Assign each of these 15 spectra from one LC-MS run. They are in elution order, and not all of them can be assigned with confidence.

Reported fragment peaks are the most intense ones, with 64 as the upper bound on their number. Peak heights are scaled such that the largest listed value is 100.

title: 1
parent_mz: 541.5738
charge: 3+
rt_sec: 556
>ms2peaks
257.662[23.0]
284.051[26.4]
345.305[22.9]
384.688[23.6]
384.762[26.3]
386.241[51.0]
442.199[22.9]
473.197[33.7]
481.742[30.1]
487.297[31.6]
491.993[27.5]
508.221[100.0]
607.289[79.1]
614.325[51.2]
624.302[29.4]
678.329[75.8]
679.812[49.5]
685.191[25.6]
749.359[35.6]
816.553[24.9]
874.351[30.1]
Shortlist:
1) GNKDESDQAAVDAM[Oxidation]R: very likely, 90%
Modifications: oxidation on M14
Elemental formula: C62H103N21O28S
Explained intensity: 49%
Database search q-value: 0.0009
From protein: Fructose-1,6-bisphosphatase (glpX, Q1D3Z7)
Peaks accounted for: 508.22 = y4, 607.29 = y5, 678.33 = y6, 749.36 = y7, 874.35 = b8, 473.20 = b9^2, 614.33 = y6-CH4SO

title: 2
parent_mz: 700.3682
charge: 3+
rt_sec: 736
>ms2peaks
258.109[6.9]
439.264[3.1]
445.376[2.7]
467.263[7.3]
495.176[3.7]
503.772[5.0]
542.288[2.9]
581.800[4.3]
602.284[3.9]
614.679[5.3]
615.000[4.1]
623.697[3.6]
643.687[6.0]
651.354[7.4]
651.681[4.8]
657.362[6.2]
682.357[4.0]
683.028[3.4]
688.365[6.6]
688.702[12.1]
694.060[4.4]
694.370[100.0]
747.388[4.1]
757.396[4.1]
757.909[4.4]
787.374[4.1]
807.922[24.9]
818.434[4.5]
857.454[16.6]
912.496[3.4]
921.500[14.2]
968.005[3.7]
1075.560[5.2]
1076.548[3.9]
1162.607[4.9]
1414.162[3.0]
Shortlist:
1) EQKVTITHSSGLAKDEVEK: near certain, 99%
Modifications: none
Elemental formula: C89H151N25O33
Explained intensity: 69%
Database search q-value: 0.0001
From protein: Chaperone protein DnaK (dnaK, A0AAE6KSK2)
Peaks accounted for: 747.39 = y6, 818.43 = y7, 1075.56 = y10, 1162.61 = y11, 581.80 = y11^2, 757.40 = y14^2, 807.92 = y15^2, 857.45 = y16^2, 921.50 = y17^2, 657.36 = y18^3, 258.11 = b2, 467.26 = b4-H2O, 503.77 = b9-H2O^2, 968.01 = b18-H2O^2, 694.37 = precursor-H2O^3

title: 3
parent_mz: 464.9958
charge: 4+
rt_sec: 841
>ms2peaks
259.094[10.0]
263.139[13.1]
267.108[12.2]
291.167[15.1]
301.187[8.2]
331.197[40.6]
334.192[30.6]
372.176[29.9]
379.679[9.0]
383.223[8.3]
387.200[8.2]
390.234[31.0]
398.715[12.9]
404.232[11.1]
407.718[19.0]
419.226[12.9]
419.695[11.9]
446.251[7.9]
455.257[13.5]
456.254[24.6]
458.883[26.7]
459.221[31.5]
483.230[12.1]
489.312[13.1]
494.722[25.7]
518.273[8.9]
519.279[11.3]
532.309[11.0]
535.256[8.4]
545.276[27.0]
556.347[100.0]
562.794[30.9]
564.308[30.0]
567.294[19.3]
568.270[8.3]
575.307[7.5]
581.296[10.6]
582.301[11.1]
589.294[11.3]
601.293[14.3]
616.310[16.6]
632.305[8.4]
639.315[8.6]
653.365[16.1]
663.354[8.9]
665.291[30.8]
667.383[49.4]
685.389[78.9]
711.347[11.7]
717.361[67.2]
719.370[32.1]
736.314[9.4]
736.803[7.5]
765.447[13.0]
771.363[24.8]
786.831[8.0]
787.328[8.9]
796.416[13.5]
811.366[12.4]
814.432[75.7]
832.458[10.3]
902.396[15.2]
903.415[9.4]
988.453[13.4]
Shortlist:
1) YSGAGVVVSGAGSPEVHRK: very likely, 90%
Modifications: none
Elemental formula: C80H129N25O26
Explained intensity: 10%
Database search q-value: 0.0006
Peaks accounted for: 765.45 = y6, 383.22 = y6^2, 455.26 = y8^2, 519.28 = y10^2, 562.79 = y11^2, 535.26 = b6, 446.25 = y8-H2O^2, 653.37 = y13-NH3^2, 616.31 = b7-H2O

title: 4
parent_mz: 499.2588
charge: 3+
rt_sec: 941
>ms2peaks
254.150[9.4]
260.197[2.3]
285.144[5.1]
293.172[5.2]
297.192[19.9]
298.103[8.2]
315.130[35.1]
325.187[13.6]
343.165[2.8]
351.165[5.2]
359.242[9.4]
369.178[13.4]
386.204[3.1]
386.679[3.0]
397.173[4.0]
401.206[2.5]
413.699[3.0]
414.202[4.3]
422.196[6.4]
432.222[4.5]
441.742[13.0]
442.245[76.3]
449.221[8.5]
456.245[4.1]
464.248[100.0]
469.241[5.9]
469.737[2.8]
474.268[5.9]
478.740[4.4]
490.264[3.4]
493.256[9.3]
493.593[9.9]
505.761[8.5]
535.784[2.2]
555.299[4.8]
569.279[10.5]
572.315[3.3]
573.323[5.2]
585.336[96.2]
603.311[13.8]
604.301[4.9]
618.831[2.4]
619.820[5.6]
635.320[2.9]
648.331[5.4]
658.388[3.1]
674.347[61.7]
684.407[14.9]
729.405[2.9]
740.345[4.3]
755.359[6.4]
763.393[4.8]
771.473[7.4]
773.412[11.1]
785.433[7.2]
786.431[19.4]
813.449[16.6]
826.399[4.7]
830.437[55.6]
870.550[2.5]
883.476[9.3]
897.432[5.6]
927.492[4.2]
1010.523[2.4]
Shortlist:
1) EKEVLAAWHQER: near certain, 99%
Modifications: none
Elemental formula: C66H102N20O20
Explained intensity: 36%
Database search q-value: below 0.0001
From protein: NAD dependent epimerase/dehydratase family (MXAN_0533, Q1DEX1)
Peaks accounted for: 432.22 = y3, 569.28 = y4, 285.14 = y4^2, 755.36 = y5, 826.40 = y6, 413.70 = y6^2, 897.43 = y7, 449.22 = y7^2, 1010.52 = y8, 505.76 = y8^2, 555.30 = y9^2, 619.82 = y10^2, 456.25 = y11^3, 927.49 = b8, 464.25 = b8^2, 414.20 = y3-H2O, 369.18 = b3-H2O, 493.26 = precursor-H2O^3, 493.59 = precursor-NH3^3, 442.25 = internal-LAAW
Probably co-isolated: ANEVPEAIR (2+, m/z 499.77): 315.13 = b3, 359.24 = y3, 585.34 = y5, 684.41 = y6, 813.45 = y7

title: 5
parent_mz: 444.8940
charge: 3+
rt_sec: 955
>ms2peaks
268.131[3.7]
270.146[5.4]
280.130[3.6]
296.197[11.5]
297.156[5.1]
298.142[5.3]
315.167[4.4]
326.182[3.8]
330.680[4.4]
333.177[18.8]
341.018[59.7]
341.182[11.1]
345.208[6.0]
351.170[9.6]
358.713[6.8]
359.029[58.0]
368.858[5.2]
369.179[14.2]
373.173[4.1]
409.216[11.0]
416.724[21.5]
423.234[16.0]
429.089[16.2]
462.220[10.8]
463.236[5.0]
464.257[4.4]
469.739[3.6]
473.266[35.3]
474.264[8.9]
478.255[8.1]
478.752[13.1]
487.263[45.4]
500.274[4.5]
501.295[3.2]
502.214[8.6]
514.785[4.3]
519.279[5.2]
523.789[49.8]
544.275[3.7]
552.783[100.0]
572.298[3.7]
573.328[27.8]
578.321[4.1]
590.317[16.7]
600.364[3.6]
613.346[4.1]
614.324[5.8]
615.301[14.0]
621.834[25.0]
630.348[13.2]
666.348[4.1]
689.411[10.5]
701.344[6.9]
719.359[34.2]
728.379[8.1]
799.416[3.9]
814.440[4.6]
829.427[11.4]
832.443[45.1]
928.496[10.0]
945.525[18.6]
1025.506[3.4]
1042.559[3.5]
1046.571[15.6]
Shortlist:
1) SQERINAMDLR: toss-up, 40%
2) DLMQENASLRR: long shot, 25%
The evidence is split between these peptides.
Peaks accounted for, assuming the first: 719.36 = y6, 832.44 = y7, 416.72 = y7^2, 614.32 = b5, 728.38 = b6, 799.42 = b7, 701.34 = y6-H2O, 814.44 = y7-H2O

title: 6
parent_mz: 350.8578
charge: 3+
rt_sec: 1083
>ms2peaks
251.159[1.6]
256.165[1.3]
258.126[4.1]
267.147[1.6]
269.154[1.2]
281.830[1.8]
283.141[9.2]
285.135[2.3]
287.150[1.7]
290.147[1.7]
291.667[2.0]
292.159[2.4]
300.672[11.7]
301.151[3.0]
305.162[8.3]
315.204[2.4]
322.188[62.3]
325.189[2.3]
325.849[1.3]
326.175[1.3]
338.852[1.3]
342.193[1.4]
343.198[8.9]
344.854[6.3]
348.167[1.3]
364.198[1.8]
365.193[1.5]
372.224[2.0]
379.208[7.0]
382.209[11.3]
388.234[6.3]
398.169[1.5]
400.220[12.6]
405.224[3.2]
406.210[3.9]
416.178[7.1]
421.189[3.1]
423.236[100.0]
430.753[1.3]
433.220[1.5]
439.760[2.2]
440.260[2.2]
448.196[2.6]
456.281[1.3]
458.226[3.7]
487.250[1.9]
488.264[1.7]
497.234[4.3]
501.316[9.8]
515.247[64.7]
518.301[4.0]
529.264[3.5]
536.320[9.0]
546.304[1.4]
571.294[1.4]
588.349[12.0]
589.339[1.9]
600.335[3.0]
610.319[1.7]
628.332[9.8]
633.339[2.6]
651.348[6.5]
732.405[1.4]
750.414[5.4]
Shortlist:
1) GDKVDITFR: near certain, 99%
Modifications: none
Elemental formula: C46H75N13O15
Explained intensity: 78%
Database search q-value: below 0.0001
From protein: Uncharacterized protein (MXAN_3716, Q1D621)
Peaks accounted for: 322.19 = y2, 423.24 = y3, 536.32 = y4, 651.35 = y5, 326.18 = y5^2, 750.41 = y6, 439.76 = y7^2, 301.15 = b3, 400.22 = b4, 515.25 = b5, 258.13 = b5^2, 628.33 = b6, 365.19 = b7^2, 305.16 = y2-NH3, 405.22 = y3-H2O, 406.21 = y3-NH3, 633.34 = y5-H2O, 732.41 = y6-H2O, 430.75 = y7-H2O^2, 488.26 = y8-H2O^2, 283.14 = b3-H2O, 382.21 = b4-H2O, 497.23 = b5-H2O, 610.32 = b6-H2O, 372.22 = a4, 487.25 = a5, 600.34 = a6, 344.85 = precursor-H2O^3, 343.20 = internal-DKV, 456.28 = internal-KVDI, 458.23 = internal-DKVD, 440.26 = y7^2 isotope

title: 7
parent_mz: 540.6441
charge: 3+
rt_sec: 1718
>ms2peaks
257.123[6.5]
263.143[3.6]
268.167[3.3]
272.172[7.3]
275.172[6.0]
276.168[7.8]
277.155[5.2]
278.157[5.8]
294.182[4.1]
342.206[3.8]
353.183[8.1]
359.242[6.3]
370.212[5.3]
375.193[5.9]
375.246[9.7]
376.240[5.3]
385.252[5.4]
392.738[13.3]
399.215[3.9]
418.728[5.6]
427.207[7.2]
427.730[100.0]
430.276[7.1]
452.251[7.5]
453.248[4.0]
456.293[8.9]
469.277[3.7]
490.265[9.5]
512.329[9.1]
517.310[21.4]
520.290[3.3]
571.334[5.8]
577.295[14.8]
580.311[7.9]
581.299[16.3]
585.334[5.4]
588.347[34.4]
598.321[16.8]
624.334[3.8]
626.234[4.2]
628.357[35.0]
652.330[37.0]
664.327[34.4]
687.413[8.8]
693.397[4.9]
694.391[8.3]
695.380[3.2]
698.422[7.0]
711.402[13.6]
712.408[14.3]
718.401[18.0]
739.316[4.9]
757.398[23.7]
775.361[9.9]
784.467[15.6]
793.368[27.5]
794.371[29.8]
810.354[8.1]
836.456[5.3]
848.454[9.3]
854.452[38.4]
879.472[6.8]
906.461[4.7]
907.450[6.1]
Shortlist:
1) ALPPVASEAPVASALAR: very likely, 90%
Modifications: none
Elemental formula: C72H122N20O22
Explained intensity: 17%
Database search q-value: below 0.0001
From protein: Non-ribosomal peptide synthetase (MXAN_4296, Q1D4F2)
Peaks accounted for: 359.24 = y3, 430.28 = y4, 517.31 = y5, 588.35 = y6, 687.41 = y7, 784.47 = y8, 392.74 = y8^2, 718.40 = y15^2, 836.46 = b9
Probably co-isolated: AHADAC[Carbamidomethyl]LALLEPALR (3+, m/z 540.95): 456.29 = y4, 585.33 = y5, 626.23 = b6, 698.42 = y6, 739.32 = b7, 810.35 = b8

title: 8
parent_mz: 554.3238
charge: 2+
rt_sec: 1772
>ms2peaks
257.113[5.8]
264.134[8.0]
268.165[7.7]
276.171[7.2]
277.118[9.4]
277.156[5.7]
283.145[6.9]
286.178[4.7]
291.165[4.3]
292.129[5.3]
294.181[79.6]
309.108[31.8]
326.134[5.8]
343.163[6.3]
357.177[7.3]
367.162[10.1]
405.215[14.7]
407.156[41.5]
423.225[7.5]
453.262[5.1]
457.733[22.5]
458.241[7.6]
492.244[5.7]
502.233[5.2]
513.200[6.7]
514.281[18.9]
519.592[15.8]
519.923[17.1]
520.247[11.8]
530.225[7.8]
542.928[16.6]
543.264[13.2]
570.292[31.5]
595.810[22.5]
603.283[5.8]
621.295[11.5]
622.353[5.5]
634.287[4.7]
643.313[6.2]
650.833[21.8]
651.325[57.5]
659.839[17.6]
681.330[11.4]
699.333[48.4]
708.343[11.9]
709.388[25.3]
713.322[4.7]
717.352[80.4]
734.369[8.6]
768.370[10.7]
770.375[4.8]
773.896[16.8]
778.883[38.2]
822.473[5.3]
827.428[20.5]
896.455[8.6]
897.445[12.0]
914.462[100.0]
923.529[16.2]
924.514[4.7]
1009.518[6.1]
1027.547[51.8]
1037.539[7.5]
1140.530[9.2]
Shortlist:
1) LATLSFLASGK: very likely, 90%
Modifications: none
Elemental formula: C51H86N12O15
Explained intensity: 7%
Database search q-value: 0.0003
From protein: 5`-nucleotidase (MXAN_5361, Q1D1G2)
Peaks accounted for: 291.17 = y3, 622.35 = y6, 709.39 = y7, 822.47 = y8, 923.53 = y9, 286.18 = b3, 453.26 = y9-H2O^2, 268.17 = b3-H2O
Probably co-isolated: NLDQYISKEFEFK (3+, m/z 554.28): 294.18 = y2, 343.16 = b3, 423.23 = y3, 570.29 = y4, 634.29 = b5, 699.33 = y5, 827.43 = y6, 914.46 = y7, 1027.55 = y8

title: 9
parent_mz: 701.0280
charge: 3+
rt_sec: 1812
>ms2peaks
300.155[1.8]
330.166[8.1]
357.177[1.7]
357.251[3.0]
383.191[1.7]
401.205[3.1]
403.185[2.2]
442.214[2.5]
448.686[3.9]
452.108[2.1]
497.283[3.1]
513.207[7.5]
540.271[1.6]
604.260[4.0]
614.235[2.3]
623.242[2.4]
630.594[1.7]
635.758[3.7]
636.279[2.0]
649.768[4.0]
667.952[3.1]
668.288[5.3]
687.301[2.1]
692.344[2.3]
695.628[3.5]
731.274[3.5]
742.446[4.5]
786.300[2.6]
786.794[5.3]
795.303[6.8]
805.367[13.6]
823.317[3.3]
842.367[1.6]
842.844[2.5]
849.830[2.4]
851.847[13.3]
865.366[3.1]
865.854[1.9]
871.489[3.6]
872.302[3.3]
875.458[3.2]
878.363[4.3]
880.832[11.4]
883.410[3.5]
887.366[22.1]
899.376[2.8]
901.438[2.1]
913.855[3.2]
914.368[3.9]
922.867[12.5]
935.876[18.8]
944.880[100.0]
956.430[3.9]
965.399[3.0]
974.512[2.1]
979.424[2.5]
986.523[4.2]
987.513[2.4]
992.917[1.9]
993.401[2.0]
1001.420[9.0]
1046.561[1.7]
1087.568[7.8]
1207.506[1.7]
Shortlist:
1) QLDVTENTLTDEGQSLLPK: very likely, 90%
Modifications: none
Elemental formula: C89H149N23O35
Explained intensity: 8%
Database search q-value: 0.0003
From protein: WGR domain protein (MXAN_2892, Q1D8C0)
Peaks accounted for: 357.25 = y3, 742.45 = y7, 871.49 = y8, 986.52 = y9, 1087.57 = y10, 357.18 = b3, 901.44 = b8, 540.27 = b5-NH3, 883.41 = b8-H2O

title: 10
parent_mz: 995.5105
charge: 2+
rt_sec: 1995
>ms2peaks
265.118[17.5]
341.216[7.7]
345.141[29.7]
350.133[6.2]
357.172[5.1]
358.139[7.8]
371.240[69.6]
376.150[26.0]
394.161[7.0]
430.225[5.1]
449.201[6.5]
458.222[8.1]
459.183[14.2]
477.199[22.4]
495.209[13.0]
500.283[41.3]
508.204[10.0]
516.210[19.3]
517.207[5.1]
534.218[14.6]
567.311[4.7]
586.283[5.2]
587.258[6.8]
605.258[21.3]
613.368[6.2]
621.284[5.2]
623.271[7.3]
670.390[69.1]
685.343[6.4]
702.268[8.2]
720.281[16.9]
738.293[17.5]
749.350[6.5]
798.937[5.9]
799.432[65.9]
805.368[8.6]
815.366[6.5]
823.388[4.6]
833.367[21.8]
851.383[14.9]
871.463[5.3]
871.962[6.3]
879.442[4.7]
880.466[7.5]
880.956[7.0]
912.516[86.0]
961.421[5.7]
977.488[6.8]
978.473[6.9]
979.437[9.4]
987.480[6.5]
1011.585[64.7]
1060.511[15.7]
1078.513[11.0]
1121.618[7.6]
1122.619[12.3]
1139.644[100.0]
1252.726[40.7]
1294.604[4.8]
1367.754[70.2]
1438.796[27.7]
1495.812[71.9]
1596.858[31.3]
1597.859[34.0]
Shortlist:
1) ETYTGADIQVLEGLEPVR: near certain, 99%
Modifications: none
Elemental formula: C87H140N22O31
Explained intensity: 84%
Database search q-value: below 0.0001
From protein: DNA topoisomerase (ATP-hydrolyzing) (MXAN_2483, Q1D9H0)
Peaks accounted for: 371.24 = y3, 500.28 = y4, 613.37 = y5, 670.39 = y6, 799.43 = y7, 912.52 = y8, 1011.59 = y9, 1139.64 = y10, 1252.73 = y11, 1367.75 = y12, 1438.80 = y13, 1495.81 = y14, 1596.86 = y15, 798.94 = y15^2, 880.47 = y16^2, 394.16 = b3, 495.21 = b4, 623.27 = b6, 738.29 = b7, 851.38 = b8, 979.44 = b9, 1078.51 = b10, 1122.62 = y10-NH3, 871.46 = y16-H2O^2, 376.15 = b3-H2O, 477.20 = b4-H2O, 534.22 = b5-H2O, 605.26 = b6-H2O, 720.28 = b7-H2O, 833.37 = b8-H2O, 961.42 = b9-H2O, 823.39 = a8, 265.12 = internal-TY, 341.22 = internal-IQV, 345.14 = internal-TGAD, 871.96 = y16-H2O^2 isotope, 1597.86 = y15 isotope

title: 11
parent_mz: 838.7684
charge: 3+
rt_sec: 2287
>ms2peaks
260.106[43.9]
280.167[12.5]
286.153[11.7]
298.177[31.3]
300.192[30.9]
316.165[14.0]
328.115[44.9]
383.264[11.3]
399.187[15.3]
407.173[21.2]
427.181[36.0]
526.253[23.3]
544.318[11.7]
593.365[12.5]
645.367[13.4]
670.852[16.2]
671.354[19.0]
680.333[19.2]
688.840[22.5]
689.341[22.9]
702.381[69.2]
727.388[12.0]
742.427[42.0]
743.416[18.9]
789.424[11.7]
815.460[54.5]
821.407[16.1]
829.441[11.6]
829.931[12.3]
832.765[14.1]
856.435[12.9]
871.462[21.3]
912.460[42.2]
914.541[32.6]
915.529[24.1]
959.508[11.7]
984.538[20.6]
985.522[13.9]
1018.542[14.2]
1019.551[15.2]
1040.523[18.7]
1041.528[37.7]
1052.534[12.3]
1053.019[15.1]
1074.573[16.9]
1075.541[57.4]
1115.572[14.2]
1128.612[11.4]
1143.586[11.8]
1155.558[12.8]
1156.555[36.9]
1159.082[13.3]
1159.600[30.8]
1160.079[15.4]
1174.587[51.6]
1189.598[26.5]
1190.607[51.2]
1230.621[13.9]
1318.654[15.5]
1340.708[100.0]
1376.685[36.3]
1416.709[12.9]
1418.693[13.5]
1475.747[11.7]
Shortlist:
1) VAGPLM[Oxidation]AAGQYVPDDVVIGIVEER: very likely, 90%
Modifications: oxidation on M6
Elemental formula: C111H180N28O36S
Explained intensity: 40%
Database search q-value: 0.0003
From protein: Adenylate kinase (adk, Q1D754)
Peaks accounted for: 645.37 = y5, 702.38 = y6, 815.46 = y7, 914.54 = y8, 1128.61 = y10, 1340.71 = y12, 670.85 = y12^2, 727.39 = b8, 912.46 = b10, 1075.54 = b11, 1174.59 = b12, 286.15 = y2-H2O, 832.77 = precursor-H2O^3, 328.12 = internal-PDD, 383.26 = internal-VIGI, 427.18 = internal-VPDD, 526.25 = internal-PDDVV, 671.35 = y12^2 isotope

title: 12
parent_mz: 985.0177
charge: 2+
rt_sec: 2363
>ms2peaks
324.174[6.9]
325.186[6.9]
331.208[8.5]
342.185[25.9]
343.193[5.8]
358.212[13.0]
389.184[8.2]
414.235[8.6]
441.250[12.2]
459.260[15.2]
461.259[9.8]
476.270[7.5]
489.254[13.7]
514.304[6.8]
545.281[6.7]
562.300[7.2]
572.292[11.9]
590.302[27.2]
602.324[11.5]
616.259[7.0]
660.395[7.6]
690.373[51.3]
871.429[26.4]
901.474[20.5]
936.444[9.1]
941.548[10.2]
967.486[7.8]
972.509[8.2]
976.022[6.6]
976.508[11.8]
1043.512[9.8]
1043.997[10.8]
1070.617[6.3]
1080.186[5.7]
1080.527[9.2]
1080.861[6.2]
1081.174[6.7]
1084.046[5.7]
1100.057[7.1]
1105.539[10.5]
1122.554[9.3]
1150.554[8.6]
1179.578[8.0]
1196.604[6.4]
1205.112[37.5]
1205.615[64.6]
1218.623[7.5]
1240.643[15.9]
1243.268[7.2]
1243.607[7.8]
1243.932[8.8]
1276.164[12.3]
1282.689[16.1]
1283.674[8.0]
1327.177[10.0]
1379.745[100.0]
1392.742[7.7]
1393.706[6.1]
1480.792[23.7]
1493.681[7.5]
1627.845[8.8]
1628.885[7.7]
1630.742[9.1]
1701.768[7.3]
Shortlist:
1) MPLFTPPDEPALLASIEK: very likely, 90%
Modifications: none
Elemental formula: C91H145N19O27S
Explained intensity: 42%
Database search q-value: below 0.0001
From protein: Siderophore biosynthesis aminotransferase (MXAN_3640, Q1D696)
Peaks accounted for: 476.27 = y4, 660.40 = y6, 1070.62 = y10, 1282.69 = y12, 1379.75 = y13, 690.37 = y13^2, 1480.79 = y14, 1627.85 = y15, 342.19 = b3, 489.25 = b4, 590.30 = b5, 324.17 = b3-H2O, 572.29 = b5-H2O, 461.26 = a4, 976.02 = precursor-H2O^2, 976.51 = precursor-NH3^2, 358.21 = internal-PLF, 459.26 = internal-PLFT

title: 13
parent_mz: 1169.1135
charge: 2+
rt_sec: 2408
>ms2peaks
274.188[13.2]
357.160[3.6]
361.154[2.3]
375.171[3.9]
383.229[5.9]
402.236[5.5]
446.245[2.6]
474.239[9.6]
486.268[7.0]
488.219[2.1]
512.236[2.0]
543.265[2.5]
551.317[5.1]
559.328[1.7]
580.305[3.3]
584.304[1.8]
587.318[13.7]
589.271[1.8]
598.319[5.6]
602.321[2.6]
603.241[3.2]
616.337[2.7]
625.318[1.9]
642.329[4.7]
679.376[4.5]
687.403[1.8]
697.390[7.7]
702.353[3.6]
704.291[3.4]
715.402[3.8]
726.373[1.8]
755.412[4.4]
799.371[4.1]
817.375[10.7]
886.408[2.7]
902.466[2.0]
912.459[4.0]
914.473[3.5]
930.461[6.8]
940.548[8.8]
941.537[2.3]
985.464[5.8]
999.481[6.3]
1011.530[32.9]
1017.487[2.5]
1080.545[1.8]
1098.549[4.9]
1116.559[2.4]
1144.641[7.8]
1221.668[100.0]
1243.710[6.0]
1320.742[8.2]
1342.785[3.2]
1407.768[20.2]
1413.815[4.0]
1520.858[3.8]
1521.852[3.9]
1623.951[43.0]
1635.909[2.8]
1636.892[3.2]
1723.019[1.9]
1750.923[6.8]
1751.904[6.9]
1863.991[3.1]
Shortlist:
1) LTC[Carbamidomethyl]VIDDISVPLPPMVTPDVR: near certain, 99%
Modifications: carbamidomethylation on C3
Elemental formula: C103H173N25O32S2
Explained intensity: 62%
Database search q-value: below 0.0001
From protein: LarA-like N-terminal domain-containing protein (MXAN_1529, Q1DC42)
Peaks accounted for: 274.19 = y2, 486.27 = y4, 914.47 = y8, 1011.53 = y9, 1221.67 = y11, 1320.74 = y12, 1407.77 = y13, 1520.86 = y14, 1863.99 = y17, 375.17 = b3, 474.24 = b4, 587.32 = b5, 702.35 = b6, 817.38 = b7, 930.46 = b8, 1017.49 = b9, 1116.56 = b10, 1750.92 = b16, 357.16 = b3-H2O, 799.37 = b7-H2O, 912.46 = b8-H2O, 999.48 = b9-H2O, 1098.55 = b10-H2O, 446.25 = a4, 559.33 = a5, 902.47 = a8, 361.15 = internal-TC[Carbamidomethyl]V, 488.22 = internal-C[Carbamidomethyl]VID, 1521.85 = y14 isotope
Probably co-isolated: VLAGSSTVPIAVVGFPLGASLPSAK (2+, m/z 1169.67): 402.24 = y4, 715.40 = b8, 940.55 = y10, 1144.64 = y12, 1243.71 = y13, 1413.82 = y15, 1623.95 = y17, 1723.02 = y18

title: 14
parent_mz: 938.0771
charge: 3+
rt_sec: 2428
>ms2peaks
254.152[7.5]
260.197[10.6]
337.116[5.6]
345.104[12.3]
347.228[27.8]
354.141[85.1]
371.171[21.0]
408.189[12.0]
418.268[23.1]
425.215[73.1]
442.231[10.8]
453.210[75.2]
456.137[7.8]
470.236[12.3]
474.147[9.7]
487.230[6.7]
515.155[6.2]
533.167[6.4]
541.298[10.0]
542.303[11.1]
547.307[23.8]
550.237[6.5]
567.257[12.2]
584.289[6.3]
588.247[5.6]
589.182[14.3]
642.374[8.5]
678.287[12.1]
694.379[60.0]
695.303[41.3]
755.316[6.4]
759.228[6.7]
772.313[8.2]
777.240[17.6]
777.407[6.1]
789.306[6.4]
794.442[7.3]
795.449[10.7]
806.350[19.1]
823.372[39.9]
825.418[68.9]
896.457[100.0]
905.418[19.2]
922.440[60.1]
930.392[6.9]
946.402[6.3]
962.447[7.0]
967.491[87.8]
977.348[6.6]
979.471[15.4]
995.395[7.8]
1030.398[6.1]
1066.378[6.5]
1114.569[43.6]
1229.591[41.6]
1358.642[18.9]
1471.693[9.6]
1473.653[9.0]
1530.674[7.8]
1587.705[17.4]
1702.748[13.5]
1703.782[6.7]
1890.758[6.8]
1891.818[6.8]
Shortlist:
1) [Gln->pyro-Glu]-QQNVNQQVGMDGGDEDFAAMFEASLK: near certain, 99%
Modifications: cyclisation to pyroglutamate on the N-terminus
Elemental formula: C118H178N32O44S2
Explained intensity: 80%
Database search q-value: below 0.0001
From protein: Small ribosomal subunit protein bS1 (rpsA, Q1D5U8)
Peaks accounted for: 260.20 = y2, 347.23 = y3, 418.27 = y4, 547.31 = y5, 694.38 = y6, 825.42 = y7, 896.46 = y8, 967.49 = y9, 1114.57 = y10, 1229.59 = y11, 1358.64 = y12, 1473.65 = y13, 1530.67 = y14, 1587.71 = y15, 1702.75 = y16, 354.14 = b3, 453.21 = b4, 567.26 = b5, 695.30 = b6, 823.37 = b7, 922.44 = b8, 979.47 = b9, 337.12 = b3-NH3, 550.24 = b5-NH3, 678.29 = b6-NH3, 806.35 = b7-NH3, 905.42 = b8-NH3, 962.45 = b9-NH3, 425.22 = a4, 345.10 = internal-DGGD, 371.17 = internal-NQQ, 470.24 = internal-VNQQ

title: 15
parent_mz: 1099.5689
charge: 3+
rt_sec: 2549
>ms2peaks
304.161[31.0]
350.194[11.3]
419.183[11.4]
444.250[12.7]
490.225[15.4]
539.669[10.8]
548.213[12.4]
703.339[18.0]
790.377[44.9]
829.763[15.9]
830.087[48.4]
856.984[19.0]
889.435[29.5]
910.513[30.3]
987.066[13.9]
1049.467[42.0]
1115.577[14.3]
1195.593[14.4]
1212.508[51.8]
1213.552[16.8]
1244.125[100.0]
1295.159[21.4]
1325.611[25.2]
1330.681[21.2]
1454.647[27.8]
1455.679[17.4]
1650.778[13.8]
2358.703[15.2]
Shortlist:
1) VAEVPVHLQAALTEIGTLELYC[Carbamidomethyl]VSNVADER: very likely, 90%
Modifications: carbamidomethylation on C22
Elemental formula: C144H234N38O48S
Explained intensity: 44%
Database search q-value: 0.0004
From protein: Heat shock protein 70 family protein (MXAN_5323, Q1D1K0)
Peaks accounted for: 304.16 = y2, 419.18 = y3, 490.23 = y4, 703.34 = y6, 790.38 = y7, 889.44 = y8, 1049.47 = y9, 1212.51 = y10, 1325.61 = y11, 1454.65 = y12, 1650.78 = y14-H2O

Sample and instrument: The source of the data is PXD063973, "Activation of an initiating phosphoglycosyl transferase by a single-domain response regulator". Species sampled: Myxococcus xanthus DK 1622. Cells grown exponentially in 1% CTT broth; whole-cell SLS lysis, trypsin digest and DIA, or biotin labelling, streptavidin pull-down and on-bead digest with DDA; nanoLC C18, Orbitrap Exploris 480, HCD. The sample: strain: DK1622 background; material: cells. Enzyme used for proteolysis: trypsin. The mass spectrometer used was Orbitrap Exploris 480, with HCD as the fragmentation method.